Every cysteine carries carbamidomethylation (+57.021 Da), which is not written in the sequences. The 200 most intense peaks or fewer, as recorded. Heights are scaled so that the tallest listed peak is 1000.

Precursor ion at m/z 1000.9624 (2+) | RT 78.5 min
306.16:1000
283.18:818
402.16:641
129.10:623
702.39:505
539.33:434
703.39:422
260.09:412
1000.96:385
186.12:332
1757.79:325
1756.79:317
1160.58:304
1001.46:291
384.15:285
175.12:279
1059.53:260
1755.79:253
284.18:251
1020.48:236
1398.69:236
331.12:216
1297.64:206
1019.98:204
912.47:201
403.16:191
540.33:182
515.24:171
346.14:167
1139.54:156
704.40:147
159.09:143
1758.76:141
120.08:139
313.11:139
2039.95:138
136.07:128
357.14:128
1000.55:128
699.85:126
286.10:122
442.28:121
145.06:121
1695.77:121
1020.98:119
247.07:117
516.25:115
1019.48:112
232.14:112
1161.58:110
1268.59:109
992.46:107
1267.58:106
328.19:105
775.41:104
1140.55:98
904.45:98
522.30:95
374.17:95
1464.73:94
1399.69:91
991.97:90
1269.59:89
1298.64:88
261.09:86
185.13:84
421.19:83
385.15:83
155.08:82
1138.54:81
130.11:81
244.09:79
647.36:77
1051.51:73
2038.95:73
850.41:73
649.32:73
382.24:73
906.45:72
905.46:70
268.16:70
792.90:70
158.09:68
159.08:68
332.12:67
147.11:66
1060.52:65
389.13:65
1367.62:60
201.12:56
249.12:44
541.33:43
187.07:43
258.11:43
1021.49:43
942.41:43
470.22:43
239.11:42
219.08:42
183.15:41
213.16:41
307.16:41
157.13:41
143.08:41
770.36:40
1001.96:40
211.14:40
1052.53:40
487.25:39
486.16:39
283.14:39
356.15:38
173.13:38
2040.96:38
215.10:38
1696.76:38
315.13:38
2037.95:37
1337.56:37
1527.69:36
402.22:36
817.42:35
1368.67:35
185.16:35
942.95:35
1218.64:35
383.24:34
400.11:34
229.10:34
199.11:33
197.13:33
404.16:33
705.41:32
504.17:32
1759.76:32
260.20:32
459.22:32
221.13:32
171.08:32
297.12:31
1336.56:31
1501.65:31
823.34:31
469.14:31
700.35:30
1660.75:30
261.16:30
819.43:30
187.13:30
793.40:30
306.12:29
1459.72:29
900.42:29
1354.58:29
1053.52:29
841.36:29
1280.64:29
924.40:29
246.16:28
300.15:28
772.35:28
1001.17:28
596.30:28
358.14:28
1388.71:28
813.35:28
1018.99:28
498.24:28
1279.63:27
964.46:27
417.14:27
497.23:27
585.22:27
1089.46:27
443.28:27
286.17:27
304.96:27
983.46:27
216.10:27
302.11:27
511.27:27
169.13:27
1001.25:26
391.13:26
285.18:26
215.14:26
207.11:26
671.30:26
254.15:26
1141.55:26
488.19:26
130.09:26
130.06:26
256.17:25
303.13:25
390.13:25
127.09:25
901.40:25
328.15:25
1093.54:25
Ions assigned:
175.12 → y1+
306.16 → y2+
421.19 → y3+
647.36 → y5+
775.41 → y6+
912.47 → y7+
1059.53 → y8+
1160.58 → y9+
1297.64 → y10+
649.32 → y10++
1398.69 → y11+
699.85 → y11++
792.90 → y13++
850.41 → y14++
302.11 → b2+
417.14 → b3+
504.17 → b4+
1089.46 → b9+
1354.58 → b11+
1695.77 → b14+
158.09 → y1-NH3+
404.16 → y3-NH3+
1279.63 → y10-H2O+
486.16 → b4-H2O+
585.22 → b5-H2O+
823.34 → b7-H2O+
1336.56 → b11-H2O+
1337.56 → b11-NH3+
991.97 → parent-H2O++
1000.96 → parent++
120.08 → imm(F)
159.09 → imm(W)
307.16 → y2+ M+1
700.35 → y11++ M+1
793.40 → y13++ M+1
992.46 → parent-H2O++ M+1
1001.46 → parent++ M+1
1280.64 → y10-H2O+ M+1
1298.64 → y10+ M+1
1399.69 → y11+ M+1
1696.76 → b14+ M+1
Candidate sequences:
#1 WDDSVTHTFHQLLDMR [high]
Modified residues: none | Formula: C88H129N25O27S | Error: -5.4 ppm | Explained intensity: 26% | From protein: Large ribosomal subunit protein mL38 (Mrpl38, Q8K2M0) | Residues: 323-338 | Species: Mus musculus | Neutral mass: 1999.910 Da

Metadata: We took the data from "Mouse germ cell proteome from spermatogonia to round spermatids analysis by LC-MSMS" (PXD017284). The sample material stems from Mus musculus. Sample conditions: material: male germ cells; fraction: fraction 3. The peptides result from digestion with trypsin. Run on Q Exactive HF, fragmented with HCD.